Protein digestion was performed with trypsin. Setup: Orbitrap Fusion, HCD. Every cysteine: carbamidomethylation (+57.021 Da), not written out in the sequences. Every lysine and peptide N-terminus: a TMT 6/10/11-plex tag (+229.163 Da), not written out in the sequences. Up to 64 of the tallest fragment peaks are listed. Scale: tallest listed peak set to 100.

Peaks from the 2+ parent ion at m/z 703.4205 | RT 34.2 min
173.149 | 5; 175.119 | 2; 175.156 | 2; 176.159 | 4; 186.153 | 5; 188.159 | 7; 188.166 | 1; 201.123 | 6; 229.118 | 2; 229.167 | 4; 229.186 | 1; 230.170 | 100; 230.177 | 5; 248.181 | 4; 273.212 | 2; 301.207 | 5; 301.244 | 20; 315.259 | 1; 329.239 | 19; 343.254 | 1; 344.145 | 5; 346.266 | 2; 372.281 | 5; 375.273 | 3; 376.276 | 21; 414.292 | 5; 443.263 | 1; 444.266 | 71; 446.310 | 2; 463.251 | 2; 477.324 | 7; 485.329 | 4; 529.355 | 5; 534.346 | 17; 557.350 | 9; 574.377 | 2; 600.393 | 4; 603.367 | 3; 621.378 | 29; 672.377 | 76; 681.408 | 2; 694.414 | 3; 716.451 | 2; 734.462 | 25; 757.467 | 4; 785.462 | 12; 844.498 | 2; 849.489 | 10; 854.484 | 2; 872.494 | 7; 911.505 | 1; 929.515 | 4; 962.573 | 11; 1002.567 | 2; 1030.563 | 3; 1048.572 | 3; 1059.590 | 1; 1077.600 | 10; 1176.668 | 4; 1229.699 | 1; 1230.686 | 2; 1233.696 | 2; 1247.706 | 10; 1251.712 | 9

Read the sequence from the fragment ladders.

The precursor ion at m/z 703.4205 carries charge 2+, so its neutral mass is 1404.826 Da.

y ladder (C-terminus first), start = water + proton (19.018):
y1 376.276: +357.258 = K(+229.16)
y2 477.324: +101.048 = T
y3 534.346: +57.022 = G
y4 621.378: +87.032 = S
y5 734.462: +113.084 = L/I
y6 849.489: +115.027 = D
y7 962.573: +113.084 = L/I
y8 1077.600: +115.027 = D
Last y ion to whole peptide (MH+): 328.23 = V with the terminal +229.16

Starting from a proton (1.007), the b series reads from the N-terminus:
b1 329.239: +328.232 = V with the terminal +229.16
b2 444.266: +115.027 = D
b3 557.350: +113.084 = L/I
b4 672.377: +115.027 = D
b5 785.462: +113.085 = L/I
b6 872.494: +87.032 = S
b7 929.515: +57.021 = G
b8 1030.563: +101.048 = T
Last b ion to MH+ minus water: 357.26 = K(+229.16)

For the matched peptide, VDIDISGTK, the calculated mass is 1404.823 Da. The ladders do not distinguish L from I.

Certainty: firm, 99%
Peak labels:
tag ion	230.17
b4	672.38
b2	444.27
y4	621.38
y5	734.46
y1	376.28
a1	301.24
b1	329.24
y3	534.35
b5	785.46
y7	962.57
y8	1077.60
y6	849.49
b3	557.35
y2	477.32
b6	872.49
internal IS	201.12
a3	529.36
internal DID	344.15
a5	757.47
b7	929.52
y4-H2O	603.37
b8	1030.56
p-H2O++	694.41
internal DI	229.12
a8	1002.57
a6	844.50
b6-H2O	854.48
y5-H2O	716.45
y8-H2O	1059.59
b7-H2O	911.51